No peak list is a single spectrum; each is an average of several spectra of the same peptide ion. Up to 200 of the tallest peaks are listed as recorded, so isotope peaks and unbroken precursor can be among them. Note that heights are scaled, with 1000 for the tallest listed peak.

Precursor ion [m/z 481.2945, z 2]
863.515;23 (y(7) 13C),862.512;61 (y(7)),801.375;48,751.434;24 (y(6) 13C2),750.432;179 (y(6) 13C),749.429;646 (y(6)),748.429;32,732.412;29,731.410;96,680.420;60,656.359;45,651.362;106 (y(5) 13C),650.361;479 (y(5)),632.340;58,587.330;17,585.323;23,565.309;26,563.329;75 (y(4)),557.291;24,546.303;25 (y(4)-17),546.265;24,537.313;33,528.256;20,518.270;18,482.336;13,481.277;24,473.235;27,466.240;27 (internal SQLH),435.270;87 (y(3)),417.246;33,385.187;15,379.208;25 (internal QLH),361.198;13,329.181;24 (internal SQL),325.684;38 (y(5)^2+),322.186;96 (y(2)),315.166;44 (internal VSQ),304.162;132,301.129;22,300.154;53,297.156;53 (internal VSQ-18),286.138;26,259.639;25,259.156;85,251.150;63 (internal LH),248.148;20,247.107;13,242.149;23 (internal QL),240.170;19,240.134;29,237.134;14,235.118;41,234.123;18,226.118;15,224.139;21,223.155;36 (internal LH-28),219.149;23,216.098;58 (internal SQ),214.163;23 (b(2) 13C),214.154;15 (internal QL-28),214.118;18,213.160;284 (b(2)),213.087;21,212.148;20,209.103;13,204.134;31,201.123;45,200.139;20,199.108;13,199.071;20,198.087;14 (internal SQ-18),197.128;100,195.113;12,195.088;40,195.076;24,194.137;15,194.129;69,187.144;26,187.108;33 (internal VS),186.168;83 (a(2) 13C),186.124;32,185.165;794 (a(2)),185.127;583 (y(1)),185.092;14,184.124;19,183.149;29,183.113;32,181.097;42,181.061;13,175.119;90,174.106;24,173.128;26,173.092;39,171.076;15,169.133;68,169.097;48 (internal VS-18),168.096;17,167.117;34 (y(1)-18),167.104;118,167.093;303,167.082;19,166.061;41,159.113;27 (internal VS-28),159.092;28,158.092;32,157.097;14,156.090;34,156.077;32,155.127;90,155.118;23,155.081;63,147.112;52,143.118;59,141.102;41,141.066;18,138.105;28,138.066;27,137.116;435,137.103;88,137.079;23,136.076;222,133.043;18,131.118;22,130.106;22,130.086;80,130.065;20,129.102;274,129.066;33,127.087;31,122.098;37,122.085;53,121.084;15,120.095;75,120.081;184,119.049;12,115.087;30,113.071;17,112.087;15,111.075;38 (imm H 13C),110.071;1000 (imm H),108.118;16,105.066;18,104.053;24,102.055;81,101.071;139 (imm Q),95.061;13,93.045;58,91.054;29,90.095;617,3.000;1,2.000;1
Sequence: VIVSQLHR[Label:13C(6)15N(4)] (0.99)
Formula: C36[13C]6H74N10[15N]4O11; Matched intensity: 48%; Cleavages seen: 7 of 7; Protein: DNA-directed RNA polymerase subunit beta (rpoB, P0A8V2); Position in protein: 144-151; Taxon: Escherichia coli; Order not fixed by the main ion series: none

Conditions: The biological material was derived from Escherichia coli. Fragmentation mode: HCD.